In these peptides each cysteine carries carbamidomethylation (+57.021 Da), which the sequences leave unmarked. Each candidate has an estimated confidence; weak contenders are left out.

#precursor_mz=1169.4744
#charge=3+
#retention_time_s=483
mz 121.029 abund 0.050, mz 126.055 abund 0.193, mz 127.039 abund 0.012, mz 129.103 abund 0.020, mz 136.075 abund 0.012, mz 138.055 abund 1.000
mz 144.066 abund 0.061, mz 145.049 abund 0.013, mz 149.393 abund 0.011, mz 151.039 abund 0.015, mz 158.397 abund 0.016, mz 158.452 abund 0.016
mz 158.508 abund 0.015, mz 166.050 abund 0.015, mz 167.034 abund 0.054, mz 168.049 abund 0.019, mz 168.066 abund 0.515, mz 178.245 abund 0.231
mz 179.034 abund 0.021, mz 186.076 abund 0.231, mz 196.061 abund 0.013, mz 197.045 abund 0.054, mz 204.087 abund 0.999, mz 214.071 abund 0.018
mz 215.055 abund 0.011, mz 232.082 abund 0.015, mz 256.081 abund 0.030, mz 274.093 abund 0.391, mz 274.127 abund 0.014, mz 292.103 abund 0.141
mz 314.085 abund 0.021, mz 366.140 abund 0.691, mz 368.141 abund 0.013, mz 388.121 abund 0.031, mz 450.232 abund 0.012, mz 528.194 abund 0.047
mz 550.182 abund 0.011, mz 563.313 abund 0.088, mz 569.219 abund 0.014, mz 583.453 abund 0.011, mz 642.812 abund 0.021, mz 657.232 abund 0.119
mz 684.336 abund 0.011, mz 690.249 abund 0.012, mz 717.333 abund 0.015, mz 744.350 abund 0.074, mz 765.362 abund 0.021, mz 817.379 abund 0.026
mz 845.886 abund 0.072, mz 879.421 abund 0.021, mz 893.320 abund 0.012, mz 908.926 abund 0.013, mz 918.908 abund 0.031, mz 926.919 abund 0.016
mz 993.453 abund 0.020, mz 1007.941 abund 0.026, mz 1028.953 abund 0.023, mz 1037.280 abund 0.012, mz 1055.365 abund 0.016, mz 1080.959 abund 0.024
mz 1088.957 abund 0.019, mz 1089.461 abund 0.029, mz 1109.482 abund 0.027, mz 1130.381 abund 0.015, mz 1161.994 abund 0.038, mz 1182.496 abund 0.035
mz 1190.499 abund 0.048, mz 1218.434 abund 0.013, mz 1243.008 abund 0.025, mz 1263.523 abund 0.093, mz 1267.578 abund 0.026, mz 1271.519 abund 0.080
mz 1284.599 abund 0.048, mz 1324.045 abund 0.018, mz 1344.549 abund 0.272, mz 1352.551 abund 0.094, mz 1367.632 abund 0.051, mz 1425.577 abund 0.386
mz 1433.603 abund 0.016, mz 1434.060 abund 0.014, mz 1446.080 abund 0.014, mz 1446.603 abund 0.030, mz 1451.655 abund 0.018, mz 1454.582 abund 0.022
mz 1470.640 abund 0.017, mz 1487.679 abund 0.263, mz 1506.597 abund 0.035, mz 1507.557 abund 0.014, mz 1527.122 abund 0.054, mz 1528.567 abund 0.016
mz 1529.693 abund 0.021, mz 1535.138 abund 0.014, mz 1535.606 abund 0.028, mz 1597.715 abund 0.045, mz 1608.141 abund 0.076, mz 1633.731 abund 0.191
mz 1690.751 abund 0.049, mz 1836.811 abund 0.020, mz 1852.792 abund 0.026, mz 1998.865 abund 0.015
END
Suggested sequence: YKN[+2221.7878]NSDISSTR
Match probability: 90%
Mods: an N-glycan of composition HexNAc4Hex6Fuc1NeuAc1 on N3
Formula: C137H224N22O83
Precursor error: +0.9 ppm
Share of listed intensity explained: 65%
Bond coverage: 5 of 10
Protein match: Immunoglobulin heavy constant mu (IGHM, P01871)
Order not shown by the fragments: Y1-K2, S5-D6, S8-R11
Explained peaks:
  136.075 Y immonium
  138.055 HexNAc fragment oxonium
  144.066 HexNAc fragment oxonium
  168.066 HexNAc-2H2O oxonium
  186.076 HexNAc-H2O oxonium
  204.087 HexNAc oxonium
  274.093 NeuAc-H2O oxonium
  292.103 NeuAc oxonium
  366.140 HexHexNAc oxonium
  450.232 y4
  528.194 Hex2HexNAc oxonium
  563.313 y5
  642.812 Y0++
  657.232 HexHexNAcNeuAc oxonium
  744.350 Y1++
  765.362 y7
  817.379 b7-H2O
  845.886 Y2++
  879.421 y8
  918.908 Y2+Fuc++
  926.919 Y3++
  993.453 y9
  1007.941 Y4++
  1088.957 Y5++
  1089.461 Y5++ M+1
  1284.599 Y0
  1487.679 Y1
  1633.731 Y1+Fuc
  1690.751 Y2
  1836.811 Y2+Fuc

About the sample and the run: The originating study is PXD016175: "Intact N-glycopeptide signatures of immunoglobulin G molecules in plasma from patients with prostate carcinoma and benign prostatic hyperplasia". Species of origin: Homo sapiens. Experimental condition: material: blood plasma, purified IgG; clinical group: prostate carcinoma; extract: HILIC N-glycopeptide enrichment. Peptides were produced with trypsin as the protease. Instrument: Orbitrap Fusion Lumos; fragmentation: HCD.